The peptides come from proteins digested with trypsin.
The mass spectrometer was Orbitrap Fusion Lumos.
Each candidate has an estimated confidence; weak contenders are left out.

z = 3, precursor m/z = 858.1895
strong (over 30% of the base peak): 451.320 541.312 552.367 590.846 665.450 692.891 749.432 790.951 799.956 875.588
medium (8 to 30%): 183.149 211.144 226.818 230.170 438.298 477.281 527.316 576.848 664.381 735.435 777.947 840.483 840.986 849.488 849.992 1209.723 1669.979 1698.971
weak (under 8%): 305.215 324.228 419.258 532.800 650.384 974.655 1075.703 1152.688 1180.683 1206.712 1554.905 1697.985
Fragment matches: [(451.320, "y1"), (552.367, "y2"), (665.450, "y3"), (875.588, "y5"), (438.298, "y5++"), (974.655, "y6"), (1075.703, "y7"), (477.281, "b5++"), (541.312, "b6++"), (1180.683, "b7"), (590.846, "b7++"), (664.381, "b8++"), (692.891, "b9++"), (749.432, "b10++"), (799.956, "b11++"), (1697.985, "b12"), (849.488, "b12++"), (324.228, "y3-H2O++"), (532.800, "b6-NH3++"), (790.951, "b11-H2O++"), (840.483, "b12-H2O++"), (1152.688, "a7"), (1669.979, "a12"), (183.149, "internal PL-CO"), (211.144, "internal PL"), (305.215, "intact tag"), (840.986, "b12-H2O++ 13C"), (849.992, "b12++ 13C")]
Possible sequences:
1) [+304.2071]-RLHQNQVFGLTVPLITK[+304.2071], 0.99
Modified residues: a TMTpro tag on the N-terminus and a TMTpro tag on K17; Elemental formula: C106[13C]14H200N28[15N]4O29; Monoisotopic mass: 2571.5510 Da; Precursor error: -1.7 ppm; Matched intensity: 84%; Measured neutral mass: 2571.547 Da; Order not shown by the fragments: R1-N5, P13-L14